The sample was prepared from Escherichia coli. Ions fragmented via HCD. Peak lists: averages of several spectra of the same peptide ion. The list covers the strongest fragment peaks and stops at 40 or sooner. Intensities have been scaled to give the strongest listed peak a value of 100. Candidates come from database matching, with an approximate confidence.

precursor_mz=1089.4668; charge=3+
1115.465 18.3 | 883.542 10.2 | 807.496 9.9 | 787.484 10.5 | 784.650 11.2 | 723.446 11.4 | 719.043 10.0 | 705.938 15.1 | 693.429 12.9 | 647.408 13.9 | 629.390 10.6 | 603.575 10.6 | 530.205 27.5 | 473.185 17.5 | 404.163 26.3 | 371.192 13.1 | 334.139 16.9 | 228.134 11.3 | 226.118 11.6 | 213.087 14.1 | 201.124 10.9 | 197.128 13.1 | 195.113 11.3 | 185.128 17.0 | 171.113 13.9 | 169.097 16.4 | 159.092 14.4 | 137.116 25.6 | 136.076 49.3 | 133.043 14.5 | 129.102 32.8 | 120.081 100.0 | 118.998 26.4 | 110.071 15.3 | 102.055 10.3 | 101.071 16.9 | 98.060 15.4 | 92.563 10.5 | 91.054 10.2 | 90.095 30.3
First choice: C[Pyro-carbamidomethyl]IFC[Carbamidomethyl]GLC[Carbamidomethyl]EEACPTTAIQLTPDFEMGEYK [uncertain, 60%]
Fragment assignments:
* 101.071 = Imm-Q
* 102.055 = Imm-E
* 120.081 = Imm-F
* 129.102 = y1-H2O+
* 133.043 = Imm-C(cam)
* 136.076 = Imm-Y
* 371.192 = int(PTTA)
* 404.163 = b3+
* 1115.465 = y9+